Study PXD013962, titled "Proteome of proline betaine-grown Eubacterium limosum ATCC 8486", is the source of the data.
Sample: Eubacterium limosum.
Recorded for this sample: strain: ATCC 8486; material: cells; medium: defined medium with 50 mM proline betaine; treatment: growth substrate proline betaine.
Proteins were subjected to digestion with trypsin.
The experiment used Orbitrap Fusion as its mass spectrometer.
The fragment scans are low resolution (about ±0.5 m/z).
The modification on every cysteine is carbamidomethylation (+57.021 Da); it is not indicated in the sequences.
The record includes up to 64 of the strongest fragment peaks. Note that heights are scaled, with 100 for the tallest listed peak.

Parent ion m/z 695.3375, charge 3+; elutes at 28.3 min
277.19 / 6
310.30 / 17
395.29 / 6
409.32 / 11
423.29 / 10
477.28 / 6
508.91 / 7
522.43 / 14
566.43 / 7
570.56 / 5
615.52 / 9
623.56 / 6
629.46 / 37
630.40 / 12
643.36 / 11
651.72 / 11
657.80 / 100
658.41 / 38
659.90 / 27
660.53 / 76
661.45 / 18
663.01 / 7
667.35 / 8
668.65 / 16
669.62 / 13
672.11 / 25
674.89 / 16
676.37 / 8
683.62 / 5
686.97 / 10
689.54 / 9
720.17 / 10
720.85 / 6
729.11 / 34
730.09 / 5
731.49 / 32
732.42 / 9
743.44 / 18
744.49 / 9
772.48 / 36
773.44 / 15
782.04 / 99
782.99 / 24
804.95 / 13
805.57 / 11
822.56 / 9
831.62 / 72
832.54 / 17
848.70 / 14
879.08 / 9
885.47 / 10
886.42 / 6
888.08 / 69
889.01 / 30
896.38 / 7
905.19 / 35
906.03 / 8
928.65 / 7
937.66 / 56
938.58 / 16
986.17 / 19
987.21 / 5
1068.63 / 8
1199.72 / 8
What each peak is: 643.36: y5 | 772.48: y6 | 885.47: y7 | 508.91: y8++ | 566.43: y9++ | 667.35: y11++ | 731.49: y13++ | 782.04: y14++ | 831.62: y15++ | 888.08: y16++ | 937.66: y17++ | 986.17: y18++ | 657.80: y18+++ | 310.30: b3 | 423.29: b4 | 522.43: b5 | 623.56: b6 | 477.28: b10++ | 1068.63: b11 | 1199.72: b12 | 905.19: b17++ | 686.97: y12-H2O++ | 822.56: y15-H2O++ | 879.08: y16-H2O++ | 928.65: y17-H2O++ | 676.37: b7-H2O | 689.54: parent-H2O+++ | 773.44: y6 isotope | 886.42: y7 isotope
Best match: IPVLVTAGSDDMIEDDHTR (secure)
Monoisotopic mass: 2082.9892 Da
Share of listed intensity explained: 55%
Backbone bonds with an ion: 13 of 18
Observed mass: 2082.991 Da